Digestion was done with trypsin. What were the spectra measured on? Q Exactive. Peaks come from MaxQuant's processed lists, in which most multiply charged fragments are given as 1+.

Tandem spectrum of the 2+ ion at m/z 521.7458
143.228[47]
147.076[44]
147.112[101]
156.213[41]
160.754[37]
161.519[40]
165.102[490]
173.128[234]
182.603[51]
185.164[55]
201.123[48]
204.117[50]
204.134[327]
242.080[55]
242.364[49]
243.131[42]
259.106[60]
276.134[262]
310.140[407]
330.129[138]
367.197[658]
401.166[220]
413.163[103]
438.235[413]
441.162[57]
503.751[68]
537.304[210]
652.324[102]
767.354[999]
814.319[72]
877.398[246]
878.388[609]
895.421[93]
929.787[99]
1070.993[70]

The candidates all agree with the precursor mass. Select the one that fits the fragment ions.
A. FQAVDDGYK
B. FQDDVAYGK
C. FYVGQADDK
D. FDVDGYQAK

The answer is B. Looking at matched b and y ions, we get 5 for A, 9 for B, 2 for C and 2 for D.

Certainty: 0.99
Fragment matches: 147.112 [y1] | 204.134 [y2] | 259.106 [b2-NH3] | 276.134 [b2] | 330.129 [internal DDV] | 367.197 [y3] | 401.166 [internal DDVA] | 438.235 [y4] | 537.304 [y5] | 652.324 [y6] | 767.354 [y7] | 877.398 [y8-H2O] | 878.388 [y8-NH3] | 895.421 [y8]